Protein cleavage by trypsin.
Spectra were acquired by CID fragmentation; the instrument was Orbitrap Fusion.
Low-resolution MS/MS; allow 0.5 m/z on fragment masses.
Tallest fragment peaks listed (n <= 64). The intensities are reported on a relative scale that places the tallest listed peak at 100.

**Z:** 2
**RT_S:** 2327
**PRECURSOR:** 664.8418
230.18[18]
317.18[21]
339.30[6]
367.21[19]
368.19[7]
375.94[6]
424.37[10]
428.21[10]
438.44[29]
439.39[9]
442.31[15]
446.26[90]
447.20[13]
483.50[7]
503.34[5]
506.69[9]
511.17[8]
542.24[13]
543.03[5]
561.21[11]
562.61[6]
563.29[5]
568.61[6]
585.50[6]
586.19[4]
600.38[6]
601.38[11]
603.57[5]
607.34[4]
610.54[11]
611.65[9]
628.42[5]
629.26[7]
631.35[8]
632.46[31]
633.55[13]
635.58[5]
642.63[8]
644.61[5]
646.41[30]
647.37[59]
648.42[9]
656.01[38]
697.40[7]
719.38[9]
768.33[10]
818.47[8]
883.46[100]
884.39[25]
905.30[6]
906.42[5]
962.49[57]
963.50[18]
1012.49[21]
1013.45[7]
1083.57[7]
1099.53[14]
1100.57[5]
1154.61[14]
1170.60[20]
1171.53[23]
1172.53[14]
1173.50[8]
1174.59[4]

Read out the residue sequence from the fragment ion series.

Charge 2+ and m/z 664.8418 put the neutral mass of the precursor at 1327.669 Da.

The y ladder begins at 19.018 (water plus a proton) and is read from the C-terminus:
y 317.18: +298.16 = residues left unassigned
y 446.26: +129.08 = E
y 561.21: +114.95 = D
y 632.46: +71.25 = A
y 719.38: +86.92 = S
y 818.47: +99.09 = V
y 962.49: +144.02 = a gap that may be G + S (this step gives no order)
Subtracting the last y ion from MH+: 366.19 = H with the terminal +229.16

b ions: N-terminus first, starting mass one proton (1.007):
b1 367.21: +366.20 = H with the terminal +229.16
b2 424.37: +57.16 = G
b3 511.17: +86.80 = S
b 697.40: +186.23 = a gap that may be W, or A + D, or E + G, or S + V (this step gives no order)
b 768.33: +70.93 = A
b 883.46: +115.13 = D
b 1012.49: +129.03 = E
b 1083.57: +71.08 = A
b 1154.61: +71.04 = A
From the last b ion to the whole peptide (MH+ - H2O): 156.06 = R

We match the spectrum to (+229.16)-HGSVSADEAAR, calculated mass 1327.668 Da.

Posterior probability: 99%
Ions assigned:
b7+: 883.46
y4+: 446.26
y10+: 962.49
p-H2O++: 656.01
y6+: 632.46
b7+ 13C: 884.39
y3+: 317.18
b8+: 1012.49
b1+: 367.21
y10+ 13C: 963.50
b7++: 442.31
b10+: 1154.61
b9++: 542.24
y4+ 13C: 447.20
y6+ 13C: 633.55
y5+: 561.21
y4-H2O+: 428.21
b2+: 424.37
b6+: 768.33
y7+: 719.38
y8+: 818.47
b3+: 511.17
b5+: 697.40
b9+: 1083.57
b8+ 13C: 1013.45
b1+ 13C: 368.19
a1+: 339.30